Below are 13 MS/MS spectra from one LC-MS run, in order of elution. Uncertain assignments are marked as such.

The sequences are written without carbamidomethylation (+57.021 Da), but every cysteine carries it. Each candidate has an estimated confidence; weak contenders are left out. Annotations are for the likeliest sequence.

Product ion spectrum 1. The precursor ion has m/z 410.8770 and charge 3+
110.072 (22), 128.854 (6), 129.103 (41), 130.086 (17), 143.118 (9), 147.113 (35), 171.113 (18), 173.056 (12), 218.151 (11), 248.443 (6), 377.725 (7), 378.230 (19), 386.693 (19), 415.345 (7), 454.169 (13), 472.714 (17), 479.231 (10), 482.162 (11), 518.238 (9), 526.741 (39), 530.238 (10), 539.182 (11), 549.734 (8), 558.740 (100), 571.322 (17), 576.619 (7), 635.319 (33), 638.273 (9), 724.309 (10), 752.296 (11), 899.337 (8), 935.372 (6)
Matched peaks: -
Matches: unidentified
Precursor neutral mass: 1229.609 Da

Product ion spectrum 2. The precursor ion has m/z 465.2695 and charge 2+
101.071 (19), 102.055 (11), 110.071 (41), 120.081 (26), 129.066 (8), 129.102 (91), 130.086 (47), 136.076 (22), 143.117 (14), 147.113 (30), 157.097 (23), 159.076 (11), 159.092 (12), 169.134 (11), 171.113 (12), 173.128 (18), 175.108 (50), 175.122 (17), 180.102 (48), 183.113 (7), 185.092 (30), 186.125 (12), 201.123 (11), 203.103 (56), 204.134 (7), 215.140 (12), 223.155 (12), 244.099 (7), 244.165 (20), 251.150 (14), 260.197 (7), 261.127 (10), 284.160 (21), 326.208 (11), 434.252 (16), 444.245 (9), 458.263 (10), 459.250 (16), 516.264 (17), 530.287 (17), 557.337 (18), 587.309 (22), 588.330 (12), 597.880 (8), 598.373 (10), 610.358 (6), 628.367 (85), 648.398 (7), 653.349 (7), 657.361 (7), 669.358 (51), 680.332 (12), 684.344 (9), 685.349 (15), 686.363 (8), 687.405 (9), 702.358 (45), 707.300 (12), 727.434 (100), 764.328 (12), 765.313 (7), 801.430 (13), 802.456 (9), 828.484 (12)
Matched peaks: {"147.11": "y1+ +K", "244.17": "y2+ +P", "801.43": "y7+", "458.26": "b4+", "686.36": "b6+ +DL", "129.10": "y1-H2O+", "130.09": "y1-NH3+", "669.36": "b6-NH3+", "102.06": "imm E"}
Matches:
1. KESIDLPK, 0.45
2. MRRLEPK, 0.10
The fragments do not clearly separate these candidates.
Precursor neutral mass: 928.524 Da

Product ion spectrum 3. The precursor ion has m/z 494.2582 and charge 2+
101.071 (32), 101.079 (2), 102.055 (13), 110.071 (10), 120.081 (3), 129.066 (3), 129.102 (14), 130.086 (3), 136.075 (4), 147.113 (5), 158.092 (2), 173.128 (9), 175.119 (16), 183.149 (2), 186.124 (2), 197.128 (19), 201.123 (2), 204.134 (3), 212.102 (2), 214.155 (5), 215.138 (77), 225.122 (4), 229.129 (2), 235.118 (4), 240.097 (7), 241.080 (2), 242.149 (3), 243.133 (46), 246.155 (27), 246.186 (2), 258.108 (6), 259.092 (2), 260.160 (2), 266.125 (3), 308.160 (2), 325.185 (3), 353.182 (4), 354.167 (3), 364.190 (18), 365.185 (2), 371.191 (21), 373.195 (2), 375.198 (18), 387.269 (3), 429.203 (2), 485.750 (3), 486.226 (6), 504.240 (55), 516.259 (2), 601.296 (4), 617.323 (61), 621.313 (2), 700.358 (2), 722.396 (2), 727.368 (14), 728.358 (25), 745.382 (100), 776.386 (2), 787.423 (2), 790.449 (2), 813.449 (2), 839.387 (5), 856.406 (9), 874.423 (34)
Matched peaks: {"175.12": "y1+ +R", "246.16": "y2+ +A", "375.20": "y3+ +E", "504.24": "y4+ +E", "617.32": "y5+ +I", "745.38": "y6+ +Q", "373.20": "y6++", "874.42": "y7+ +E", "243.13": "b2+ +LE", "371.19": "b3+ +Q", "158.09": "y1-NH3+", "229.13": "y2-NH3+", "486.23": "y4-H2O+", "727.37": "y6-H2O+", "728.36": "y6-NH3+", "364.19": "y6-H2O++", "856.41": "y7-H2O+", "429.20": "y7-NH3++", "225.12": "b2-H2O+", "353.18": "b3-H2O+", "354.17": "b3-NH3+", "215.14": "a2+", "214.16": "int. QI-CO", "240.10": "int. EQ-H2O", "241.08": "int. EE-H2O", "242.15": "int. QI", "258.11": "int. EQ", "259.09": "int. EE", "101.07": "imm Q", "102.06": "imm E"}
Matches:
1. LEQIEEAR, 0.99
Error: -1.4 ppm | Precursor neutral mass: 986.502 Da

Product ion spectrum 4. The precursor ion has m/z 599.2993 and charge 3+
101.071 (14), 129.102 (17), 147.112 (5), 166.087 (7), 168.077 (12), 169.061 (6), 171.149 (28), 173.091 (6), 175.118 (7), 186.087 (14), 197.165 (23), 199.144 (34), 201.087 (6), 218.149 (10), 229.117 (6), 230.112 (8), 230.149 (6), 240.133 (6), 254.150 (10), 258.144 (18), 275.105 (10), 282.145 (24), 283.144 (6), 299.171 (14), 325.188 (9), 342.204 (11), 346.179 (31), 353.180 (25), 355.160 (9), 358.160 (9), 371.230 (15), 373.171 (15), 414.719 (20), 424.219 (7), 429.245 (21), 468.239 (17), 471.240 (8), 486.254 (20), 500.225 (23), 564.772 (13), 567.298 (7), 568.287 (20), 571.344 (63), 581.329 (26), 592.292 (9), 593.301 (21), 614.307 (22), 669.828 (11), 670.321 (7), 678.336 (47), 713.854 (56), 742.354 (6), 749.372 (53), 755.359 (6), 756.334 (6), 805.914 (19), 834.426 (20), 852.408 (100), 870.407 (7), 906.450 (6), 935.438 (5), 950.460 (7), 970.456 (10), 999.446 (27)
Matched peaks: {"258.14": "y3+ +PAA", "414.72": "y7++", "564.77": "y10++ +NAD", "614.31": "y11++ +V", "678.34": "y12++ +Q", "713.85": "y13++ +A", "749.37": "y14++ +A", "805.91": "y15++ +L", "834.43": "y16++ +G", "186.09": "b2+ +QG", "299.17": "b3+ +L", "240.13": "y3-H2O+", "669.83": "y12-NH3++", "168.08": "b2-H2O+", "169.06": "b2-NH3+", "282.15": "b3-NH3+", "353.18": "b4-NH3+", "424.22": "b5-NH3+", "950.46": "b10-H2O+", "101.07": "a1+", "593.30": "parent-H2O+++"}
Matches:
1. QGLAAQVNADERREPAA, 0.90
Error: -11.8 ppm | Precursor neutral mass: 1794.876 Da
Probably co-isolated: VVM[Oxidation]PYTASDAK, 2+, precursor 599.29. Ions: y1+ 147.11, b2+ 199.14, y2+ 218.15, b3+ 346.18, y6+ 592.29, y7+ 755.36, y8+ 852.41, y9+ 999.45

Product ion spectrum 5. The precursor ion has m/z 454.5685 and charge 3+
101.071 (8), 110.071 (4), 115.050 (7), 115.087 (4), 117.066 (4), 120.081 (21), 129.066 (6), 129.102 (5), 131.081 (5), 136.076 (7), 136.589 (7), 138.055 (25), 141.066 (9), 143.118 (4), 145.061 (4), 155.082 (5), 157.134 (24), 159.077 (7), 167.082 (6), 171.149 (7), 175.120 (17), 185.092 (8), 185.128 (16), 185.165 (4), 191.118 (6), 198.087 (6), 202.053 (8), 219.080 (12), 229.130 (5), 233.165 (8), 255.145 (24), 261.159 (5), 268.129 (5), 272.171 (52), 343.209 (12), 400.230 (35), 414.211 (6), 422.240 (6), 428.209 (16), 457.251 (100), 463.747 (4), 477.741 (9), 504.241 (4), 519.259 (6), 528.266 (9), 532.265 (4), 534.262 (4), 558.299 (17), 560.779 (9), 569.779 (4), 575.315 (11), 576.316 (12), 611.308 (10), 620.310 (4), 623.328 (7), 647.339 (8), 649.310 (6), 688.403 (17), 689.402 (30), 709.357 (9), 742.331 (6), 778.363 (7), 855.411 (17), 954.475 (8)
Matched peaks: -
Matches: no reliable match
Precursor neutral mass: 1360.684 Da
Part of the spectrum fits: LADDRFHVTTTTGGAPR, 4+, precursor 454.48. Ions: y1+ 175.12, b2+ 185.13, y2+ 272.17, y3+ 343.21, y4+ 400.23, y5+ 457.25, y6+ 558.30, b7+ 855.41, b8+ 954.48

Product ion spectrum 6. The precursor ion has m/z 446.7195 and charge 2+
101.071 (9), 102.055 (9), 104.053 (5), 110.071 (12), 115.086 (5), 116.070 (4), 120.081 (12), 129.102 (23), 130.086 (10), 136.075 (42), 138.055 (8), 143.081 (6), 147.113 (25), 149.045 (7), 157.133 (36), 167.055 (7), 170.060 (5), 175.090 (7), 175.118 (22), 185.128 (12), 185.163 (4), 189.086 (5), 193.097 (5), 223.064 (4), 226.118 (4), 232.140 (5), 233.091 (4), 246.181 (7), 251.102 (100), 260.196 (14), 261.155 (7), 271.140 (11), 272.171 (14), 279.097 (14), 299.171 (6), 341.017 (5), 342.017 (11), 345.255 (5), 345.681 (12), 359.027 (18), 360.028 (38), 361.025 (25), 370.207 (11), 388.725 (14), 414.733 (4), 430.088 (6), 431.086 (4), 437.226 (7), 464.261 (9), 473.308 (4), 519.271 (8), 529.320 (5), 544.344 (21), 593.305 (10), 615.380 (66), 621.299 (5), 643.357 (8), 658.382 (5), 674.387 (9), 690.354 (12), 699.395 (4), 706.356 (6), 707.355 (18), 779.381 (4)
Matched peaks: -
Matches: unidentified
Precursor neutral mass: 891.424 Da

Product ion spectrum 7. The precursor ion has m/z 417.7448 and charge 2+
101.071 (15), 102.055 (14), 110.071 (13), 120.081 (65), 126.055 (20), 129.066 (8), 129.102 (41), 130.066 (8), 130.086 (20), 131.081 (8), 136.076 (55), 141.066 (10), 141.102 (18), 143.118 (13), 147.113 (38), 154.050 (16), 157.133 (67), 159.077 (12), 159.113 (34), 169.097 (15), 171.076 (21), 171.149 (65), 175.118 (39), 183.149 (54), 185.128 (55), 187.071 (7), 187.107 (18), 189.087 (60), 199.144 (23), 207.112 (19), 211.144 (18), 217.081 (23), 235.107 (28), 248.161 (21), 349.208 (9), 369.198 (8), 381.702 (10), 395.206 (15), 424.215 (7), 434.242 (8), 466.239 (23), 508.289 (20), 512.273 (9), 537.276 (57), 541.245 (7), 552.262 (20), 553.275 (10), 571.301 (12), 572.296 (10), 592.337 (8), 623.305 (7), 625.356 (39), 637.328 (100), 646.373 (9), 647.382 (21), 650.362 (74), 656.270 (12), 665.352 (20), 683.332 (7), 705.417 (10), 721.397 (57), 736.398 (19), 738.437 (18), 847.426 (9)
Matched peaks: {"175.12": "y1+ +R", "395.21": "y3+ +GY", "466.24": "y4+ +A", "537.28": "y5+ +A", "650.36": "y6+ +I", "721.40": "y7+ +A", "185.13": "b2+ +IA", "157.13": "a2+", "136.08": "imm Y"}
Matches:
1. IAIAAGYR, 0.85
2. IAIAYQR, 0.10
The fragments do not clearly separate these candidates.
Error: -1.1 ppm | Precursor neutral mass: 833.475 Da
Probably co-isolated: PILYTTK, 2+, precursor 418.25. Ions: y1+ 147.11, b2+ 211.14, y2+ 248.16, y3+ 349.21, y4+ 512.27, y5+ 625.36, y6+ 738.44

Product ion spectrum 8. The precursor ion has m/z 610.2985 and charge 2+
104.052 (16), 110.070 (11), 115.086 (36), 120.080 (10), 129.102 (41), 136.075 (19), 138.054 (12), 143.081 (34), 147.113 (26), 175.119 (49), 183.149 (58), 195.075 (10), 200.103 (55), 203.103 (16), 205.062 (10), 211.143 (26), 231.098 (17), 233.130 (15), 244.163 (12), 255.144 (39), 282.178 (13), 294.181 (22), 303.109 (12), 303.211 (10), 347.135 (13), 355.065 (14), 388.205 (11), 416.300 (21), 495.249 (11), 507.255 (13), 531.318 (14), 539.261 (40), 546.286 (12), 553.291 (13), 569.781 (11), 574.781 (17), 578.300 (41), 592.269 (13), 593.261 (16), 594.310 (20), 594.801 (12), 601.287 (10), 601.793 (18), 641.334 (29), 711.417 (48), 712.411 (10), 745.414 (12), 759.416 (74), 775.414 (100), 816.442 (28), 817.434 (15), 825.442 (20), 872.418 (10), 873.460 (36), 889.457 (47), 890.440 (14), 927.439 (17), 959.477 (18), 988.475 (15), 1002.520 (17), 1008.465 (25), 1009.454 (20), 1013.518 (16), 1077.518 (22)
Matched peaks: -
Matches: unidentified
Precursor neutral mass: 1218.582 Da

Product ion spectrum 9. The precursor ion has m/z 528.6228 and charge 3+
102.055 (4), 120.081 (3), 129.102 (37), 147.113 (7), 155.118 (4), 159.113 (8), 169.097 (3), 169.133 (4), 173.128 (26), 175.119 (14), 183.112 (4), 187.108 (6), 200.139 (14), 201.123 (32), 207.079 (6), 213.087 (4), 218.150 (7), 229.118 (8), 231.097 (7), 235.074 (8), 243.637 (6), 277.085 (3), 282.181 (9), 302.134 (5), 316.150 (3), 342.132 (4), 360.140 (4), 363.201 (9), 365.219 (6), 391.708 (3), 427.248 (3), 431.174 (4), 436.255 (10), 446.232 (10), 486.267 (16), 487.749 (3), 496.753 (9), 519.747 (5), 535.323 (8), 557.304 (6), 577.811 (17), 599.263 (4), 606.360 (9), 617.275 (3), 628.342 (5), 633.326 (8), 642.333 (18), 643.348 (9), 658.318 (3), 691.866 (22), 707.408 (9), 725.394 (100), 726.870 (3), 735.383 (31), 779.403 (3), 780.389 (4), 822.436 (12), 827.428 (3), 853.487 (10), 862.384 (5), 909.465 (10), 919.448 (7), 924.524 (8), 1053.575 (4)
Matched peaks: -
Matches: unidentified
Precursor neutral mass: 1582.847 Da
Part of the spectrum fits: M[Oxidation]SDTAVAFAK, 2+, precursor 528.75. Ions: y1+ 147.11, y2+ 218.15, b2+ 235.07, y3+ 365.22, y4+ 436.26, y5+ 535.32, y6+ 606.36, y7+ 707.41, y8+ 822.44, y9+ 909.47

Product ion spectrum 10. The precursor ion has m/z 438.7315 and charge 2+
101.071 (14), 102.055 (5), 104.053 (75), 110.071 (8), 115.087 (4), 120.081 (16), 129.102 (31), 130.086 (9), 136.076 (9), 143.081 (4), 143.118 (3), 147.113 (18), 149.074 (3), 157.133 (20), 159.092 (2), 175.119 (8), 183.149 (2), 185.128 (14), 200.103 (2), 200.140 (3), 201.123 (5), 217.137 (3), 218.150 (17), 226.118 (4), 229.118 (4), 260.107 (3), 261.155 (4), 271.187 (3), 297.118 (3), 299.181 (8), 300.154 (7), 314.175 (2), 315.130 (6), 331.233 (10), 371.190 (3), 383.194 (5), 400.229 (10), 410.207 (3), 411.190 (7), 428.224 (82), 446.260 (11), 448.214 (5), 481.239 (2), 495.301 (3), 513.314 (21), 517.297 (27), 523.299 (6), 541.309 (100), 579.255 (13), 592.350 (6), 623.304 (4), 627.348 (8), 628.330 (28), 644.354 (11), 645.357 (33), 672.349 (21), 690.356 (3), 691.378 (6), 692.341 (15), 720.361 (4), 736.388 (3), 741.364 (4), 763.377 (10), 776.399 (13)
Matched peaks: {"175.12": "y1+ +R", "448.21": "y4+ +ESG", "579.26": "y5+ +M", "692.34": "y6+ +I", "763.38": "y7+ +A", "185.13": "b2+ +IA", "157.13": "a2+", "102.06": "imm E", "104.05": "imm M"}
Matches:
1. IAIMESGR, 0.80
Precursor neutral mass: 875.448 Da
Probably co-isolated: RAAELMQADLAK, 3+, precursor 439.57. Ions: y1+ 147.11, y2+ 218.15, b3+ 299.18, y3+ 331.23, b4+ 428.22, y4+ 446.26, y5+ 517.30, b5+ 541.31, y6+ 645.36, b6+ 672.35, y7+ 776.40

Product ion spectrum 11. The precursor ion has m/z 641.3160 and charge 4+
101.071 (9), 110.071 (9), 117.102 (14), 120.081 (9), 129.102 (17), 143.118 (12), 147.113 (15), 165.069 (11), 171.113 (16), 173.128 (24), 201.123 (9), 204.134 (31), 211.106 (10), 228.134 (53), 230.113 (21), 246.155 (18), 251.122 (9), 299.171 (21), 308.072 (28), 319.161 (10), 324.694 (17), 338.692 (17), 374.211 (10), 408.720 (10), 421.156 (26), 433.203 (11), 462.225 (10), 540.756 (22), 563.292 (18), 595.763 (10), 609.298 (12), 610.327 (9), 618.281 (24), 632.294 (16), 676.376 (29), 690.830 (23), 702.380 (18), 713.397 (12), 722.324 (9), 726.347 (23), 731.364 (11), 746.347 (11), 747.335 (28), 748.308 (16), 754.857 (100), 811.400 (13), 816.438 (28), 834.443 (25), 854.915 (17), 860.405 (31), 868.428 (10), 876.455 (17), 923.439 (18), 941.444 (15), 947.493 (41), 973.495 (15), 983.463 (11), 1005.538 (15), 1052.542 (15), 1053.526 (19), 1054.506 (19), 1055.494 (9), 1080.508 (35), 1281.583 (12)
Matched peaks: -
Matches: unidentified
Precursor neutral mass: 2561.235 Da

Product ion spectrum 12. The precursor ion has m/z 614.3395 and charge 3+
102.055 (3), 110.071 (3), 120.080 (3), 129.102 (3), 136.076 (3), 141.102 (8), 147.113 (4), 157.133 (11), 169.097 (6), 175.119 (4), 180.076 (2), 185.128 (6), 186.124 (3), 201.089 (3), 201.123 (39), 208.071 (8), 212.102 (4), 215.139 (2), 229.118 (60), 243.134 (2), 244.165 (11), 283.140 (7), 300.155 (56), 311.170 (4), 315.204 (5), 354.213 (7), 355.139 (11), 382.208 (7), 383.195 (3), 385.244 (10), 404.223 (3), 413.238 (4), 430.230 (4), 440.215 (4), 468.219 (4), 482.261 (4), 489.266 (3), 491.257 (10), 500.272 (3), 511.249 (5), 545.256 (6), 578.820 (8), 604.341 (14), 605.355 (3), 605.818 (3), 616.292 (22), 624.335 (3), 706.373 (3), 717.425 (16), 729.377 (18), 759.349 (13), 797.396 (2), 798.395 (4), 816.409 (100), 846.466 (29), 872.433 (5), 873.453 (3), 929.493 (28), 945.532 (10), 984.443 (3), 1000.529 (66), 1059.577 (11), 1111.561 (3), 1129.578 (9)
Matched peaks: -
Matches: no peptide assigned
Precursor neutral mass: 1839.997 Da
Part of the spectrum fits: VEAISLADDAPK, 2+, precursor 614.82. Ions: y1+ 147.11, b2+ 229.12, y2+ 244.17, b3+ 300.16, y3+ 315.20, b4+ 413.24, y4+ 430.23, b5+ 500.27, y5+ 545.26, y6+ 616.29, y7+ 729.38, y8+ 816.41, y9+ 929.49, y10+ 1000.53, y11+ 1129.58

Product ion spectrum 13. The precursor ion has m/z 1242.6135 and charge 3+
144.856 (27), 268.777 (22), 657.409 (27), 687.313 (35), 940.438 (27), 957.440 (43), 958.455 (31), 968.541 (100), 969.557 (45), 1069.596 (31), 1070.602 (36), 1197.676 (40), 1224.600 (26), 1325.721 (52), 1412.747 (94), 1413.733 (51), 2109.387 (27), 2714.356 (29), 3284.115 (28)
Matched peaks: {"657.41": "y6+", "968.54": "y9+ +PDV", "1069.60": "y10+ +T", "1197.68": "y11+ +Q", "1325.72": "y13+ +GA", "1412.75": "y14+ +S", "687.31": "b7+", "1070.60": "y10+ isotope"}
Matches:
1. AAQEMGVDGVPFFIFDQQYAVSGAQTPDVLANALR, 0.40
2. AAQEMGVNGVPFFIFDQQYAVSGAQTPDVLANALR with an M+1 precursor, 0.20
The fragments do not clearly separate these candidates.
Precursor neutral mass: 3724.819 Da

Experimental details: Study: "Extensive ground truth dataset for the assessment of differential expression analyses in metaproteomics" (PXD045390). The enzyme used for digestion was trypsin. Acquisition: HCD on Orbitrap Exploris 480.